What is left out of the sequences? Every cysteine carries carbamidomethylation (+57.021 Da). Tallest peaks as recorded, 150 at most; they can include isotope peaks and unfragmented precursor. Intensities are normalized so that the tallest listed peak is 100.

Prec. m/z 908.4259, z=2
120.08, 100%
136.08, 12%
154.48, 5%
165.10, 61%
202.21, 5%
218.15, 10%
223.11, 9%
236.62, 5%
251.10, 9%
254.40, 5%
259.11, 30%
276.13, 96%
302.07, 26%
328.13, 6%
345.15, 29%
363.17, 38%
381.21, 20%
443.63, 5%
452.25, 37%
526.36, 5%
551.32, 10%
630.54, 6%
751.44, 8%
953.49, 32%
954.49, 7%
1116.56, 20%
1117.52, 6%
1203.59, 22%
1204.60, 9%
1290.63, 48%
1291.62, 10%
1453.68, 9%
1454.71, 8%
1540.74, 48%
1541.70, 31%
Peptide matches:
  FQSYSSYSDSLVAYAK: very high
Modifications: none | Chemical formula: C83H118N18O28 | Monoisotopic mass: 1814.8363 Da | Error: +0.5 ppm | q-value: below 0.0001 | Stretches of unproven order: F1-Q2, S8-D9, S10-L11, A15-K16
Interpreted peaks: 120.08 immonium F, 276.13 b2+, 1540.74 y14+, 1290.63 y12+, 363.17 b3+, 452.25 y4+, 953.49 y9+, 259.11 b2-NH3+, 345.15 b3-H2O+, 1203.59 y11+, 1116.56 y10+, 381.21 y3+, 136.08 immonium Y, 218.15 y2+, 1291.62 y12+ iso1, 551.32 y5+, 251.10 SY internal, 223.11 SY-CO internal, 1204.60 y11+ iso1, 1453.68 y13+, 751.44 y7+, 954.49 y9+ iso1

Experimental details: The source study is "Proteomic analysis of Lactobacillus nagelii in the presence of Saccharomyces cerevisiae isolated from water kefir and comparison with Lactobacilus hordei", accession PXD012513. Experimental condition: organism: Liquorilactobacillus hordei; strain: TMW 1.1822; material: whole culture cells; treatment: none (single culture); time: 10 hour; medium: water kefir medium. The digest was prepared with trypsin. The spectra come from Q Exactive HF, and fragmentation was by HCD.